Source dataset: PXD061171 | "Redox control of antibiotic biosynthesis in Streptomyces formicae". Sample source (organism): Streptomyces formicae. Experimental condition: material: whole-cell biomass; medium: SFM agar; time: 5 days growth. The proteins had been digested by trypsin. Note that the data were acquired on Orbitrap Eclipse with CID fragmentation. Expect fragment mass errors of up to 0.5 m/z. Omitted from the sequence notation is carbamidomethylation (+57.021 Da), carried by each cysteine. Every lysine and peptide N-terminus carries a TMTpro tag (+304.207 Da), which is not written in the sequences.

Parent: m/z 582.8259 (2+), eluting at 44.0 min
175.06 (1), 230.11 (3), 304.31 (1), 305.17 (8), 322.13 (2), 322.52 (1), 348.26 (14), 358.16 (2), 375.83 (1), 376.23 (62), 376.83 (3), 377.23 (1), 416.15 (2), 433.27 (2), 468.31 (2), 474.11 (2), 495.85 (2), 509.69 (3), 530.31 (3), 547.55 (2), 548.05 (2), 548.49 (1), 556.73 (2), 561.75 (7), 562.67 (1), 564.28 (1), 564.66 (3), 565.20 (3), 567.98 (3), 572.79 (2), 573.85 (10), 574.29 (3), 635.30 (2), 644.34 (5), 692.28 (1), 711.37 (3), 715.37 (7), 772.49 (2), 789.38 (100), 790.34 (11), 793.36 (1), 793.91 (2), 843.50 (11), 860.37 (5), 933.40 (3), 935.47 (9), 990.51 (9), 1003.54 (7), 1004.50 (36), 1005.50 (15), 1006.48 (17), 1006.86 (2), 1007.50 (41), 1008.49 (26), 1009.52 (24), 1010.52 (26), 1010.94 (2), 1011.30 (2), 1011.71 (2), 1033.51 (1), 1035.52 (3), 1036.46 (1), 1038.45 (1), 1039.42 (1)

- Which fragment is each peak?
  y1 +R = 175.06, y2 +F = 322.13, y8 = 789.38, b1 +A = 376.23, b3 +PG = 530.31, b5 +GG = 644.34, b6 +A = 715.37, b7 +Q = 843.50, b8 +F = 990.51, y2-17 = 305.17, a1 = 348.26, parent-18^2+ = 573.85, y8 isotope = 790.34

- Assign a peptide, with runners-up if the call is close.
  APGGGAQFR, probability 99%

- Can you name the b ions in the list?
  b1, b3, b5, b6, b7 and b8.

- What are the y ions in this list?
  y1, y2 and y8.